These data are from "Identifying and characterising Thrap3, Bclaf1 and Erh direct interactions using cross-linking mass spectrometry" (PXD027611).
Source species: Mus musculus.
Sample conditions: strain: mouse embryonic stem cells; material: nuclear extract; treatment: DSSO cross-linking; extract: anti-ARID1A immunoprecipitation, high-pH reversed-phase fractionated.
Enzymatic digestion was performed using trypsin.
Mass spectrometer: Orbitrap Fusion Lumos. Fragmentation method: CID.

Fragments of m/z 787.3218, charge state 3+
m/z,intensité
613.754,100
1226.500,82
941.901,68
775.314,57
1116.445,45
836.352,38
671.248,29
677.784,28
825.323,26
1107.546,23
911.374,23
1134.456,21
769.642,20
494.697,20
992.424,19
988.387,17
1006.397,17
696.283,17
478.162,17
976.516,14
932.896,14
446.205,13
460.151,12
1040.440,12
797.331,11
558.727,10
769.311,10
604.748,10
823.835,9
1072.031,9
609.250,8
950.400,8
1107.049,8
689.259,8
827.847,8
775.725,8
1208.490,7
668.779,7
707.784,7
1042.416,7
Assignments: 446.205 is internal PGYQ, 460.151 is b(4)-H2O, 478.162 is b(4), 604.748 is y(11)-H2O^2, 609.250 is y(5), 613.754 is y(11)^2, 668.779 is y(12)-H2O^2, 671.248 is b(6)-H2O, 677.784 is y(12)^2, 689.259 is b(6), 696.283 is y(6), 797.331 is y(7), 825.323 is b(8)-H2O, 827.847 is y(15)-NH3^2, 836.352 is y(15)^2, 911.374 is y(8), 932.896 is y(17)-H2O^2, 941.901 is y(17)^2, 988.387 is b(9)-H2O, 992.424 is y(18)^2, 1006.397 is b(9), 1042.416 is y(9), 1116.445 is b(10)-H2O, 1134.456 is b(10), 1208.490 is y(11)-H2O, 1226.500 is y(11)
Potential peptides: {"(+27.99)-NSM(+15.99)TPNPGYQPSMNTSDMMGR": "more likely than not, 65%", "NS(+27.99)M(+15.99)TPNPGYQPSMNTSDMMGR": "less likely, 15%"}
The peaks do not settle the modification site.